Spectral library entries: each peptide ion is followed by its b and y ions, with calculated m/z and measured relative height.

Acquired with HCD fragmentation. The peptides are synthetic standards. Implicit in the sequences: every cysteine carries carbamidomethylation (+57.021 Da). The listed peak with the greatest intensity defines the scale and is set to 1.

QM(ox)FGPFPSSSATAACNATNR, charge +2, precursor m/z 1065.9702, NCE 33
175.119:1.00 y1;
276.101:0.47 b2;
289.162:0.39 y2;
1708.771:0.98 y17

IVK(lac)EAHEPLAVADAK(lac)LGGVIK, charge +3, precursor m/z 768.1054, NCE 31
147.113:0.72 y1;
213.160:0.70 b2;
260.197:0.30 y2;
359.265:0.04 y3;
393.758:0.01 y7^2;
413.276:0.18 b3;
416.287:0.03 y4;
429.276:0.14 y8^2;
440.232:0.38 b7^2;
473.308:0.41 y5;
488.759:0.41 b8^2;
545.301:0.31 b9^2;
571.843:0.02 y11^2;
580.819:0.13 b10^2;
586.392:1.00 y6;
712.430:0.04 y14^2;
750.414:0.51 b6;
786.508:0.35 y7;
857.545:0.32 y8;
879.457:0.56 b7;
945.520:0.05 y18^2;
972.572:0.62 y9;
1043.609:0.74 y10;
1045.578:0.04 y19^2;
1078.602:0.03 b20^2;
1089.594:0.21 b9;
1142.678:0.14 y11;
1160.631:0.62 b10;
1213.715:0.11 y12;
1259.699:0.17 b11;
1326.799:0.04 y13;
1423.852:0.09 y14;
1445.763:0.08 b13;
1516.801:0.04 b14;
1552.895:0.02 y15

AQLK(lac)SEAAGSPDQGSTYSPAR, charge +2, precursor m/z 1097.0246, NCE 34
175.119:0.23 y1;
200.103:0.64 b2;
313.187:0.25 b3;
343.209:0.17 y3;
430.241:0.21 y4;
513.303:0.14 b4;
593.304:0.08 y5;
694.352:0.09 y6;
800.415:0.07 b7;
838.405:0.15 y8;
871.452:0.07 b8;
966.464:0.53 y9;
1178.544:0.84 y11;
1265.576:0.26 y12;
1322.597:1.00 y13;
1393.634:0.47 y14;
1464.671:0.40 y15;
1593.714:0.19 y16;
1680.746:0.54 y17;
1880.862:0.10 y18

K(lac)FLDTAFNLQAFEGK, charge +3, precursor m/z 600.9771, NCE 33
147.113:1.00 y1;
204.134:0.03 y2;
348.192:0.20 b2;
453.738:0.11 y8^2;
461.276:0.22 b3;
480.245:0.04 y4;
562.790:0.08 y10^2;
613.314:0.05 y11^2;
906.468:0.05 y8